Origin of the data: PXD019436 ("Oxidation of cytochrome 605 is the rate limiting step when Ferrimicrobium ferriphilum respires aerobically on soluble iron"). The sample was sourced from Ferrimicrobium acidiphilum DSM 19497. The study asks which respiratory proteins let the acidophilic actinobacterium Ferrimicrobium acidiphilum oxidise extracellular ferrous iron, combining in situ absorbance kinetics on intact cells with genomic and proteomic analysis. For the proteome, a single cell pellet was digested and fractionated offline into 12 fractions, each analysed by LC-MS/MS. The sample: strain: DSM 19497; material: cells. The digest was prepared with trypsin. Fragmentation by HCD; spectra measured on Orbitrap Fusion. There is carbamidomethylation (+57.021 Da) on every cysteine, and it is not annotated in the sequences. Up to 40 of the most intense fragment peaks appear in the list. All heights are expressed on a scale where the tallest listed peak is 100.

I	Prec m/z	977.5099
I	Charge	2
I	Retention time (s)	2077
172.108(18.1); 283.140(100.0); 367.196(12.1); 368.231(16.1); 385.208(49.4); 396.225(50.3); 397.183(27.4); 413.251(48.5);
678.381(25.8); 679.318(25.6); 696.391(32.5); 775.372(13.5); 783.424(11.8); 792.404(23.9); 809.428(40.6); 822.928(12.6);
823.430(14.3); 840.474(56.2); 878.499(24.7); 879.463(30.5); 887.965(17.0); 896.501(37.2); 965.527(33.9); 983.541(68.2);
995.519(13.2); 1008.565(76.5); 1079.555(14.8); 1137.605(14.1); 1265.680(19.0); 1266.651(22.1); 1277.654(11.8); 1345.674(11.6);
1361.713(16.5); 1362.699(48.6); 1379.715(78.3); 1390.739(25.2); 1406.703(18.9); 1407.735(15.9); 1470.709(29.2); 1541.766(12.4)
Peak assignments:
y8: 840.474
y10 +PA: 1008.565
y11 +E: 1137.605
y12 +E: 1266.651
y14 +GM(+15.99): 1470.709
y14-64: 1406.703
Top hit: GLTLVGM(+15.99)EEPAPPPGFVAR
Assignment confidence: very likely
Other candidates: nothing close
Molecular formula: C88H140N22O26S
Calculated mass: 1953.0030 Da
Cleavages seen: 5 of 18
From protein: Ubiquinone/menaquinone biosynthesis C-methyltransferase UbiE (ubiE2, A0A0D8FUA6)
Position in protein: 211-229
Protein's organism: Ferrimicrobium acidiphilum